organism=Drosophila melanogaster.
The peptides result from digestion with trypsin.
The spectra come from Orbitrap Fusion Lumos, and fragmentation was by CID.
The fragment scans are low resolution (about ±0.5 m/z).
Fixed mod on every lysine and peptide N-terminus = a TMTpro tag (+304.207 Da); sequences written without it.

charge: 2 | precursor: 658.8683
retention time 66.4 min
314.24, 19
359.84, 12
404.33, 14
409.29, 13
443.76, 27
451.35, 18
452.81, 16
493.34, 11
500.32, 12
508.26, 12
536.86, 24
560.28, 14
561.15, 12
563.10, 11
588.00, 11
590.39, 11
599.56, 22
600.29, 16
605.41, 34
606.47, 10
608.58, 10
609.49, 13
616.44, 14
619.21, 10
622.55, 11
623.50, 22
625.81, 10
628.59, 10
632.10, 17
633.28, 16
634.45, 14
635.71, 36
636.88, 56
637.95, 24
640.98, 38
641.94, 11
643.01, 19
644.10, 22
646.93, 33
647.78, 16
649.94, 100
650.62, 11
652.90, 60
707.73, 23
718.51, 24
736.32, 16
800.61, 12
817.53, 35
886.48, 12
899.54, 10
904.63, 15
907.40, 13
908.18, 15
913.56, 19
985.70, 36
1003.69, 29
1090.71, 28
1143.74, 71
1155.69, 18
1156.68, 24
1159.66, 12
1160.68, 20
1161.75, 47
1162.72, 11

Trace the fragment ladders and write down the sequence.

With m/z 658.8683 and charge 2+, the precursor has a neutral mass of 1315.722 Da.

y ions, from the C-terminus, starting at water plus a proton (19.018):
y? 314.24: +295.22 = residues left unassigned
y? 500.32: +186.08 = tentatively W, or A + D, or E + G, or S + V, order unknown
y? 913.56: +413.24 = residues left unassigned
Last y ion to whole peptide (MH+): 403.17 = V with the terminal +304.21

Reading from the N-terminal end, the b series starts at a proton (1.007):
b1 404.33: +403.32 = V with the terminal +304.21
b2 590.39: +186.06 = W
b3 718.51: +128.12 = Q
b4 817.53: +99.02 = V
b5 904.63: +87.10 = S
b6 1003.69: +99.06 = V
b7 1090.71: +87.02 = S
b8 1161.75: +71.04 = A
Last b ion to MH+ minus water: 136.97 = H

Matched peptide: VWQVSVSAH. Calculated mass: 1315.721 Da.

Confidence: 0.99
Peak labels: 649.94 is precursor-H2O 2+; 1143.74 is b8-H2O; 1161.75 is b8; 985.70 is b6-H2O; 817.53 is b4; 1003.69 is b6; 1090.71 is b7; 718.51 is b3; 314.24 is y3; 913.56 is y8; 904.63 is b5; 404.33 is b1; 500.32 is y5; 590.39 is b2; 1162.72 is b8 iso1